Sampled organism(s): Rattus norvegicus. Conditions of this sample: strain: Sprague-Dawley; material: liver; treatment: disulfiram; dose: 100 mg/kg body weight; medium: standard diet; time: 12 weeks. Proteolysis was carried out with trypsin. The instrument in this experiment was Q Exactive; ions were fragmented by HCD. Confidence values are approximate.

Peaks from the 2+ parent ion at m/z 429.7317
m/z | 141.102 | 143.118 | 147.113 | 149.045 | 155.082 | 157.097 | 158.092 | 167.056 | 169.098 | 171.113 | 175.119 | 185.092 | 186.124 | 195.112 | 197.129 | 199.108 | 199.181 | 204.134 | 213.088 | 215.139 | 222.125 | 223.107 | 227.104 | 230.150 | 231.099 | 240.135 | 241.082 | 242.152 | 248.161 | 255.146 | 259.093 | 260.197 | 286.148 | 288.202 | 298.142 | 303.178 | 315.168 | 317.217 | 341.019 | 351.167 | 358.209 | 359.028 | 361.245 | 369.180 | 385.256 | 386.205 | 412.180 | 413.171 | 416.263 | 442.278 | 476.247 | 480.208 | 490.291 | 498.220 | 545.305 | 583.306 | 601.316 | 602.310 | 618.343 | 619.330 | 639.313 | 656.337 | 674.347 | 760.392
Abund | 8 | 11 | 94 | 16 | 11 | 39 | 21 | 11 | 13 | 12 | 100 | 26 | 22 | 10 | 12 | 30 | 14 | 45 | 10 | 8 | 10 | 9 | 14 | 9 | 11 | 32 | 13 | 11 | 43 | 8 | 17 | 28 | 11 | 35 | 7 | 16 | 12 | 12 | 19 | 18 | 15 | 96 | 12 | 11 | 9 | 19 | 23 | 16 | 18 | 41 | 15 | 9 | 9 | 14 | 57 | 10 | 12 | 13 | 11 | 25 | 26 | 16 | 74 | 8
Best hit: [-17.0265]-QKEEITK
Probability: 99%
Competing matches: none found
Elemental formula: C37H63N9O14
Calculated mass: 857.4494 Da
Precursor mass error: -0.7 ppm
Explained intensity: 23%
Protein match: Coiled-coil domain-containing protein 22 (Ccdc22, P86182)
Protein's organism: Rattus norvegicus
Neutral mass: 857.449 Da
Residues whose order the peaks leave open: Q1-K2
Peak annotations: 147.113 y1 | 248.161 y2 | 240.135 b2 | 619.330 y5 | 351.167 b3-H2O | 498.220 b4 | 602.310 y5-NH3 | 601.316 y5-H2O | 361.245 y3 | 369.180 b3 | 222.125 b2-H2O | 490.291 y4 | 480.208 b4-H2O | 223.107 b2-NH3 | 230.150 y2-H2O